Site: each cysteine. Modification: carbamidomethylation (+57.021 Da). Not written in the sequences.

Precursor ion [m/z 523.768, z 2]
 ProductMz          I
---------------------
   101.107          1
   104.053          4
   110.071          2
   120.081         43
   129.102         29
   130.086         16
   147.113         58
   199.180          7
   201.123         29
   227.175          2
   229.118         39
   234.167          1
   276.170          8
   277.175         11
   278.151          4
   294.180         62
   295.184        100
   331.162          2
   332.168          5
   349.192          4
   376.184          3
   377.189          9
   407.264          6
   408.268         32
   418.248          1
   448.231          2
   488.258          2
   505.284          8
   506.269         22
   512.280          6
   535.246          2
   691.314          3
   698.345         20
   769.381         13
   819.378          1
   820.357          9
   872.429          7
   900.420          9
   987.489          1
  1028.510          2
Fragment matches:
  448.231 y3 +LCR
  691.314 y5 +QD
  820.357 y6 +E
  227.175 b2 +LI
  199.180 a2
Best hit: LIEQDLCR (confidence 45%) / LLEQDLCR (confidence 45%)
I/L variants: identical fragment masses.

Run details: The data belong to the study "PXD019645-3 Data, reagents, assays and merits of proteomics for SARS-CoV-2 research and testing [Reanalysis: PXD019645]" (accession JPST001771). Recorded for this sample: material: cells. The sample was digested using trypsin. Acquisition was done on Orbitrap Fusion Lumos.